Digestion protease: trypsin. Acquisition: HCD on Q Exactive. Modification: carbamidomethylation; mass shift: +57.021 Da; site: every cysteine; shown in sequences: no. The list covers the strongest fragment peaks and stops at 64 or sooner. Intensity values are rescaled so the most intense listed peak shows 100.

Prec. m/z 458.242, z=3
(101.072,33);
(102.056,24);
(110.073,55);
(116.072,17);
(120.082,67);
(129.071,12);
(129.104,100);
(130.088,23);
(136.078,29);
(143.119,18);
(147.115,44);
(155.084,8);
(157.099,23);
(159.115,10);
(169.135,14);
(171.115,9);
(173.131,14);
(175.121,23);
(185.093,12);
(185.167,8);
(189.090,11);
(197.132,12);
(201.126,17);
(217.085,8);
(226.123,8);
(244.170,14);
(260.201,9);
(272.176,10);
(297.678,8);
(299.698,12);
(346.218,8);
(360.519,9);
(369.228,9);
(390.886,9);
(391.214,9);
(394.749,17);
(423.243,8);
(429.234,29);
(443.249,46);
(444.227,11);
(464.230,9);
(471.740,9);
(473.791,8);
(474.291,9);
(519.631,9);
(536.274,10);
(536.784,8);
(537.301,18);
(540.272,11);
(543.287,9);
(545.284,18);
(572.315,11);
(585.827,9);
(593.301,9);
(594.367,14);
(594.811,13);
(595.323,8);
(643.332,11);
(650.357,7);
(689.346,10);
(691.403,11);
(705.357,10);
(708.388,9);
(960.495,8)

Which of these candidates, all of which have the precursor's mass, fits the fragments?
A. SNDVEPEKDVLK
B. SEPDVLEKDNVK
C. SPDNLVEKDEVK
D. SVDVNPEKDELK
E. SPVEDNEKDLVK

Option E: SPVEDNEKDLVK. b and y ions with a match: 4 for A, 4 for B, 5 for C, 3 for D and 8 for E.

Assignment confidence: 99%
Annotated peaks: 147.115: y1 | 474.291: y4 | 423.243: y7(2+) | 960.495: y8 | 545.284: y9(2+) | 594.811: y10(2+) | 643.332: y11(2+) | 185.093: b2 | 129.104: y1-H2O | 130.088: y1-NH3 | 471.740: y8-H2O(2+) | 536.274: y9-H2O(2+) | 157.099: a2 | 102.056: Imm-E